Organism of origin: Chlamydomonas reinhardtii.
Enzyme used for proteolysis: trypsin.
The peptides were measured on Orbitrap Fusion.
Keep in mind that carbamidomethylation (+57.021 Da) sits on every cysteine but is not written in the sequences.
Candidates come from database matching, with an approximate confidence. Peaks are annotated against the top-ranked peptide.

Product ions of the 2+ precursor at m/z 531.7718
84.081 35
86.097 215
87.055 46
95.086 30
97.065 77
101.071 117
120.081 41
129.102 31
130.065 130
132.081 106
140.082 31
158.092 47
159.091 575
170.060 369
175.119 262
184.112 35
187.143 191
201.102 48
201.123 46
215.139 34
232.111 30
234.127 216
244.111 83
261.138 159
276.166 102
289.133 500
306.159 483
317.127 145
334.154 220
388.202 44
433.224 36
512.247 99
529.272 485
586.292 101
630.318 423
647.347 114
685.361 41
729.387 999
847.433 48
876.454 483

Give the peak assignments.
y(1) = 175.12; y(4) = 529.27; y(5) = 630.32; y(6) = 729.39; y(7) = 876.45; b(2) = 334.15; b(3) = 433.22; y(1)-NH3 = 158.09; y(4)-NH3 = 512.25; a(2) = 306.16; internal-VT = 201.12; imm. Q = 101.07; imm. F = 120.08; imm. W = 159.09

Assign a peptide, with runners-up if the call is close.
WFVTPQER (0.99)

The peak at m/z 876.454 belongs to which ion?
Ion y(7) is the peak at m/z 876.454: the last 7 residues (FVTPQER), charge 1+.

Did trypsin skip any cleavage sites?
None were missed.

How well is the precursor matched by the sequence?
The expected m/z is 531.7720, making the error -0.4 ppm.